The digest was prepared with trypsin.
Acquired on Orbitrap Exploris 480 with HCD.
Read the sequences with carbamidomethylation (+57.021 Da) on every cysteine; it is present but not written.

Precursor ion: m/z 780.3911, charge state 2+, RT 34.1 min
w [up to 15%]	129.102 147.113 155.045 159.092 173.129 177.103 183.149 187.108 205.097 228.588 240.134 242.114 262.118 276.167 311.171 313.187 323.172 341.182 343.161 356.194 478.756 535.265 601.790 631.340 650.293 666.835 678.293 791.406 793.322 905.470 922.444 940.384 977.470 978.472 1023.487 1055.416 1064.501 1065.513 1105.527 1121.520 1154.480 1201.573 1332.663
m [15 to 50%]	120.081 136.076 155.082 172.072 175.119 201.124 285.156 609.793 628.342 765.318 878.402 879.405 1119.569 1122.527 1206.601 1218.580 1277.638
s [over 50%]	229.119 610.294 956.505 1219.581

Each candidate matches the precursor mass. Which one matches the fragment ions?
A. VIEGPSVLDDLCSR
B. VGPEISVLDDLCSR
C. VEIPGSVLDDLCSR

VEIPGSVLDDLCSR, listed as C.

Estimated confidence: 99%
Fragment annotation: 175.119 (y1), 535.265 (y4), 650.293 (y5), 765.318 (y6), 878.402 (y7), 977.470 (y8), 1064.501 (y9), 1121.520 (y10), 1218.580 (y11), 609.793 (y11 2+), 229.119 (b2), 201.124 (a2), 242.114 (internal PGS), 341.182 (internal PGSV)